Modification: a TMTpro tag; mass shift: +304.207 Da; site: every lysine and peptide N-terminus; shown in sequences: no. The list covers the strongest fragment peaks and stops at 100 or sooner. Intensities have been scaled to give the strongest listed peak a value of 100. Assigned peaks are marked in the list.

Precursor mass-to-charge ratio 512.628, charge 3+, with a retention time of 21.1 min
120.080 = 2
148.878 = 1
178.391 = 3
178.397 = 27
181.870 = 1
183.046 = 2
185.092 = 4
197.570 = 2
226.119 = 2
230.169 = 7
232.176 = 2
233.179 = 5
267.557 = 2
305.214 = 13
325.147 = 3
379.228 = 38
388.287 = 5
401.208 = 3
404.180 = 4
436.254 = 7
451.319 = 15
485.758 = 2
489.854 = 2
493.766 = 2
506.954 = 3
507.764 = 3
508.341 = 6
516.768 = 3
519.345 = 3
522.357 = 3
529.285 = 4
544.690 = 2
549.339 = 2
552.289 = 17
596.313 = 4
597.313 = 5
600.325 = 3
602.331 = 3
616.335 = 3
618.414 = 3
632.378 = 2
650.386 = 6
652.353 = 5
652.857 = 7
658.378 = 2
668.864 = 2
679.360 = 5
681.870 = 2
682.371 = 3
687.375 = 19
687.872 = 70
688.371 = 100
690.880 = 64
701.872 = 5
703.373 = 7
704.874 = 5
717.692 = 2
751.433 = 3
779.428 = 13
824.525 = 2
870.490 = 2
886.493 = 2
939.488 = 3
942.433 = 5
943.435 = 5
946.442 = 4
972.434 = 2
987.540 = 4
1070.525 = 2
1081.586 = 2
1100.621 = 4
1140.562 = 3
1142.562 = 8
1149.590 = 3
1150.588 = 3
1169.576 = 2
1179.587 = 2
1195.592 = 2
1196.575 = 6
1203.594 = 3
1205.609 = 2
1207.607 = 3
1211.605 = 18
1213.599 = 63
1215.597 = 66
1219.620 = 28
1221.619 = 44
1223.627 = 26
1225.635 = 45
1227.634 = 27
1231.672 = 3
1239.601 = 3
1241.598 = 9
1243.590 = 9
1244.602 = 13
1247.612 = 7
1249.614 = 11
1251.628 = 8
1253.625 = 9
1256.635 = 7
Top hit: no peptide assigned
Observed mass: 1534.862 Da

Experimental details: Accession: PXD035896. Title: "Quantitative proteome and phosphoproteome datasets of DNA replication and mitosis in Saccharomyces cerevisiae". Sample organism: Saccharomyces cerevisiae. Experimental condition: strain: W303; material: cells; genotype: wild type; medium: YEPD (yeast extract, peptone, glucose); method: TMT isobaric labelling. The protease used was trypsin. Fragmentation = HCD.